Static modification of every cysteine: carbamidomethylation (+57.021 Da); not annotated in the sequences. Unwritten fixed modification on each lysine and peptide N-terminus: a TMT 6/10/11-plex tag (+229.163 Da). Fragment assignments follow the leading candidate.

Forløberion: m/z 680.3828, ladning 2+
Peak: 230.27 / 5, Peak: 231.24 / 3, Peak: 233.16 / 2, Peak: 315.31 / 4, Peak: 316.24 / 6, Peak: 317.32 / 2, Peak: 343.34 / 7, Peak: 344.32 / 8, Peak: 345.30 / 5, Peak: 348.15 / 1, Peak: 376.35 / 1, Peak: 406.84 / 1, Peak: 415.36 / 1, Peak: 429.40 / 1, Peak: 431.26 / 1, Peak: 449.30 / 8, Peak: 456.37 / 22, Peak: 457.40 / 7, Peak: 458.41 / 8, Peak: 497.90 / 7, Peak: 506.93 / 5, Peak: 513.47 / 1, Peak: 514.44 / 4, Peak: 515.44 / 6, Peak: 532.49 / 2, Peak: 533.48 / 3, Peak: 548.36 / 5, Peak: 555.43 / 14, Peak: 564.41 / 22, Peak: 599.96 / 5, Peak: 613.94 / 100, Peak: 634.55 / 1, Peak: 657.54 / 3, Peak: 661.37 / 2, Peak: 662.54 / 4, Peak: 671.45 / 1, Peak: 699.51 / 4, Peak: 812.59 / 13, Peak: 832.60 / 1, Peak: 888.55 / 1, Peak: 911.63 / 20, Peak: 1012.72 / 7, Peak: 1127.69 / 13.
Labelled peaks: 233.16 = y2 +VD; 449.30 = y4 +TD; 548.36 = y5 +V; 661.37 = y6 +I; 343.34 = b1 +L; 699.51 = b4 +ENI; 812.59 = b5 +I; 911.63 = b6 +V; 1012.72 = b7 +T; 1127.69 = b8 +D; 315.31 = a1
Ranking:
* LENIIVTDVD (confidence 0.99)
Monoisotopic mass: 1358.7496 Da; Mass error: +1.1 ppm; Cleavages seen: 6 of 9; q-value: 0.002; Termini: one end was not made by the enzyme; Order not shown by the fragments: E2-I4, V9-D10

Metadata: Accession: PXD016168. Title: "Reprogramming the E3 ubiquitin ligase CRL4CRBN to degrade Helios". Sample organism: Homo sapiens. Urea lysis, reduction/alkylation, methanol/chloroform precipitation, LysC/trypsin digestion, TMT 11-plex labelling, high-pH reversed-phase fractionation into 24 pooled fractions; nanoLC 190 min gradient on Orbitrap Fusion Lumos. Recorded for this sample: run type: fraction series; strain: Jurkat; material: cells; health: T-cell acute lymphoblastic leukemia cell line; time: 4 hours; tmt channels: vehicle (DMSO) x3, ALV1 1 µM, ALV2 1 µM; fraction: 22. The digestion used trypsin. Precursors were fragmented using CID; instrument: Orbitrap Fusion Lumos. Fragment m/z values are accurate only to about 0.5.